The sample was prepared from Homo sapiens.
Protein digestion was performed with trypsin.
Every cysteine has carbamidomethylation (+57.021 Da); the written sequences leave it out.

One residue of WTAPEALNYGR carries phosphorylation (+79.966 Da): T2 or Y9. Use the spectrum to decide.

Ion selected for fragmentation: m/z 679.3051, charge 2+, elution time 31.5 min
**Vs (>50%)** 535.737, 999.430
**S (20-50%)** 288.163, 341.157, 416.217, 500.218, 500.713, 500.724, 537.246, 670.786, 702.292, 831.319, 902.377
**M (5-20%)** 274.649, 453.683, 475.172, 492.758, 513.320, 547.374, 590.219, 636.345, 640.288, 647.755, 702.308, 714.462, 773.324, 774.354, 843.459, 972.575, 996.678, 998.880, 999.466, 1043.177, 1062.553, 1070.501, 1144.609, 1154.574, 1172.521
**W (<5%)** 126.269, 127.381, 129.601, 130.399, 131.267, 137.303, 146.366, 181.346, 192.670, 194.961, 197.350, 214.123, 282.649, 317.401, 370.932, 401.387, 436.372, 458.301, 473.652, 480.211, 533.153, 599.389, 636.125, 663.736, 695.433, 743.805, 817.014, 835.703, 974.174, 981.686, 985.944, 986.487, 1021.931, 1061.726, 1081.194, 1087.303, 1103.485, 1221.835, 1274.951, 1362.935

The modification sits at Y9, so the peptide is WTAPEALNY[Phospho]GR. Fits Y9, not T2: y9^2+ at 535.737, y7 at 902.377 and y8 at 999.430.

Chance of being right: 0.98
Explained peaks: 341.157 [b3-H2O]; 475.172 [y3]; 500.218 [y8^2+]; 535.737 [y9^2+]; 670.786 [p-NH3^2+]; 702.292 [y5]; 902.377 [y7]; 999.430 [y8]